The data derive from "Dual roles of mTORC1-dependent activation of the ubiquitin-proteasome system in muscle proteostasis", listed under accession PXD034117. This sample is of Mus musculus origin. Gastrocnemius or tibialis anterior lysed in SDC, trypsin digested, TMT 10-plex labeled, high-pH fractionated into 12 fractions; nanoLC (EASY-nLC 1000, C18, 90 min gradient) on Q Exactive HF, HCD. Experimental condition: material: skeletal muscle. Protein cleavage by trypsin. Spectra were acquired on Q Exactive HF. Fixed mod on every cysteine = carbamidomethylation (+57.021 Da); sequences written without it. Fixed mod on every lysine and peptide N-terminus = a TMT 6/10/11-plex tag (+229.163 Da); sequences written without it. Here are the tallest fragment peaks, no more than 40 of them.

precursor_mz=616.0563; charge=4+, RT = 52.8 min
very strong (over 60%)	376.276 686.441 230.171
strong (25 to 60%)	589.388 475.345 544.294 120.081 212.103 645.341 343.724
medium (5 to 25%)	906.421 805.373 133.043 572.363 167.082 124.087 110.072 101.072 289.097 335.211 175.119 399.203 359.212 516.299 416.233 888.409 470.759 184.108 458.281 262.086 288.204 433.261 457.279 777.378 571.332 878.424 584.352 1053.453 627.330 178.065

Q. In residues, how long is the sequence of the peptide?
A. The peptide is 17 residues long.

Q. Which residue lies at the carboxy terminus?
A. Lysine, written K.

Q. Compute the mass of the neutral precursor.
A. 2460.196 Da; that is (m/z − 1.00728) times 4.

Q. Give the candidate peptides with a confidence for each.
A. {"EGQTCTM(ox)TCQFSVPNVK": "99%"}

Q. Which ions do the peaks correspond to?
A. 101.07 -> imm(Q), 120.08 -> imm(F), 133.04 -> imm(C(cam)), 184.11 -> internal PN-CO, 212.10 -> internal PN, 230.17 -> whole tag, 262.09 -> internal TC, 289.10 -> internal CQ, 335.21 -> y4-NH3++, 343.72 -> y4++, 359.21 -> b1, 376.28 -> y1, 416.23 -> b2, 475.35 -> y2, 516.30 -> a3, 544.29 -> b3, 572.36 -> y3-NH3, 589.39 -> y3, 627.33 -> b4-H2O, 645.34 -> b4, 686.44 -> y4, 777.38 -> a5, 805.37 -> b5, 878.42 -> a6, 888.41 -> b6-H2O, 906.42 -> b6, 1053.45 -> b7

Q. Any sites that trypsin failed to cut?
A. It has none.

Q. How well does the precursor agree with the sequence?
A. The computed m/z is 616.0536; the error is therefore +4.4 ppm.